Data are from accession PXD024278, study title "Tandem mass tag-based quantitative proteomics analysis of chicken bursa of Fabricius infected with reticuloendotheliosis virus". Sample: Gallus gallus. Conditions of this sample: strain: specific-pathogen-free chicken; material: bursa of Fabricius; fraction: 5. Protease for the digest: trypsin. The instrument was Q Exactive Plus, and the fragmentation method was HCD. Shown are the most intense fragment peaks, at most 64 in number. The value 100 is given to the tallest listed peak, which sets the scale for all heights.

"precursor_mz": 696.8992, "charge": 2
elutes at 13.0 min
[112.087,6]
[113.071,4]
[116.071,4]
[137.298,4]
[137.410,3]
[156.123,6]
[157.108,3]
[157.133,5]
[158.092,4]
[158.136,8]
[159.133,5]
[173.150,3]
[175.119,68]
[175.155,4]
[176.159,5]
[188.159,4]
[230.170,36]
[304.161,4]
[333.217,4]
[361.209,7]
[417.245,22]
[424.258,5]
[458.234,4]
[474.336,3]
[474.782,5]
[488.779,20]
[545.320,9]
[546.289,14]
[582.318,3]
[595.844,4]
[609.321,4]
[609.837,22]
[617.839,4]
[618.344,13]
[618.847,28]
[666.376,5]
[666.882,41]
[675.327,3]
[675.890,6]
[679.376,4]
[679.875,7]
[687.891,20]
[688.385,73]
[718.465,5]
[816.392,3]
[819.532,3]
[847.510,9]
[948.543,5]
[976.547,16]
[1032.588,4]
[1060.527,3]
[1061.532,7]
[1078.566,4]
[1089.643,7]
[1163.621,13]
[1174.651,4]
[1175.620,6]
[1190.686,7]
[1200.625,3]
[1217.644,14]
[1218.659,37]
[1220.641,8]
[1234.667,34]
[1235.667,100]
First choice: (+229.16)-MK(+229.16)EEIER (confidence 0.99)
Error: -0.7 ppm
Explained intensity: 50%
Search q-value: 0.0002
Taxon: Gallus gallus
Order taken from the database: none
Ions assigned: 112.087 immonium R-NH3 | 157.108 y1-H2O | 158.092 y1-NH3 | 175.119 y1 | 230.170 intact tag | 304.161 y2 | 333.217 a1 | 361.209 b1 | 417.245 y3 | 488.779 b4 2+ | 545.320 b5 2+ | 546.289 y4 | 609.837 b6 2+ | 675.327 y5 | 687.891 p-H2O 2+ | 688.385 p-NH3 2+ | 718.465 b2 | 847.510 b3 | 976.547 b4 | 1032.588 y6 | 1089.643 b5 | 1190.686 a6 | 1218.659 b6